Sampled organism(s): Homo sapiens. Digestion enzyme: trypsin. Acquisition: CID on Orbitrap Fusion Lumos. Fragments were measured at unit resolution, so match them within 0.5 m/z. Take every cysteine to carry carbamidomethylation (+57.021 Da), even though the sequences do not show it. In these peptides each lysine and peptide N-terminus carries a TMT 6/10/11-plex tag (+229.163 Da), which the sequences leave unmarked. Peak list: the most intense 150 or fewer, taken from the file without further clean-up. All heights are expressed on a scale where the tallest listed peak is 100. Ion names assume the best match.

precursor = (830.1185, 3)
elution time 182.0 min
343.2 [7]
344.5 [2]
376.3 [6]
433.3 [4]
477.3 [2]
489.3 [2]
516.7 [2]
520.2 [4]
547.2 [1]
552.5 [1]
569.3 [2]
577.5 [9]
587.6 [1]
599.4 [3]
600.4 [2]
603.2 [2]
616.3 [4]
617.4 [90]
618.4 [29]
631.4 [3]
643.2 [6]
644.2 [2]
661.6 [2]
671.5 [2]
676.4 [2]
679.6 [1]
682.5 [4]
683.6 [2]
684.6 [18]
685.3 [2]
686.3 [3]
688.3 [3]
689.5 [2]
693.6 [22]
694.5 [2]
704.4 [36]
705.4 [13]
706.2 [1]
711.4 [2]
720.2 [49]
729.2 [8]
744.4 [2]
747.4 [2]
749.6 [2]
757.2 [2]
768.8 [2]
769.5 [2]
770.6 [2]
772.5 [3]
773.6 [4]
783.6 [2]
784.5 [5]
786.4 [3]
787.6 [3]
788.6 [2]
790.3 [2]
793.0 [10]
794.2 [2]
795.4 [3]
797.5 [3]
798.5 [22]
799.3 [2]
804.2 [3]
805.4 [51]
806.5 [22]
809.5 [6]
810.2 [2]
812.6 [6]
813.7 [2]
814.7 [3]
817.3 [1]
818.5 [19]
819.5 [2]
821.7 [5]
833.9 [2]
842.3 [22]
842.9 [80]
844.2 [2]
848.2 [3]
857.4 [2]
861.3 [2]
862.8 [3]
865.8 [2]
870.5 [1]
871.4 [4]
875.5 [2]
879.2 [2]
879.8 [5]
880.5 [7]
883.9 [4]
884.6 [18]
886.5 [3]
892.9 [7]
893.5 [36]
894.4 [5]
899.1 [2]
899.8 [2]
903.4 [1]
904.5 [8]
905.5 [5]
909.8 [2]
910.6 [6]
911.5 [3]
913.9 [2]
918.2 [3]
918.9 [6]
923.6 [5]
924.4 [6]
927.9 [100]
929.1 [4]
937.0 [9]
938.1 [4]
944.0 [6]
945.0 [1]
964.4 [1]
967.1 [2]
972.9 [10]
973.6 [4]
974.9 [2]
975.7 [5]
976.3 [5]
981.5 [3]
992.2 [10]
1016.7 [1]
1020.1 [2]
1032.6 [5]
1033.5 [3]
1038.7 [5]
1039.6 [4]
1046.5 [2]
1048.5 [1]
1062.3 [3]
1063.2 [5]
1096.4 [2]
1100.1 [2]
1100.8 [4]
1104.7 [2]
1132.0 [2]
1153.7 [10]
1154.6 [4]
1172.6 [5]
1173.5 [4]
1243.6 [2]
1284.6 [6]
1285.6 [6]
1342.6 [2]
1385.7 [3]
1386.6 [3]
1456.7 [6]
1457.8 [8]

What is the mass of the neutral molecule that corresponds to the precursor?
2487.334 Da, the result of (m/z minus 1.00728) times 3.

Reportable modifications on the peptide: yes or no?
Yes: formylation on S5.

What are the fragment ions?
y1 376.3, y2 433.3, y4 617.4, y5 704.4, y6 805.4, y8 1032.6, b1 343.2, b3 569.3, b4 682.5, b5 797.5, b6 910.6, b7 1038.7, b8 1153.7, b8^2 577.5, b9 1284.6, b10 1385.7, b10^2 693.6, b11 1456.7, b12^2 793.0, b13^2 842.3, y4-H2O 599.4, y7-H2O 886.5, b10-H2O^2 684.6, b11-H2O^2 720.2, y4 iso1 618.4, b4 iso1 683.6, y5 iso1 705.4, y6 iso1 806.5, b6 iso1 911.5, y8 iso1 1033.5, b8 iso1 1154.6, b10 iso1 1386.6

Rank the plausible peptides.
IPEIS[Formyl]IQDMTAQVTSPSGK (very likely, 90%)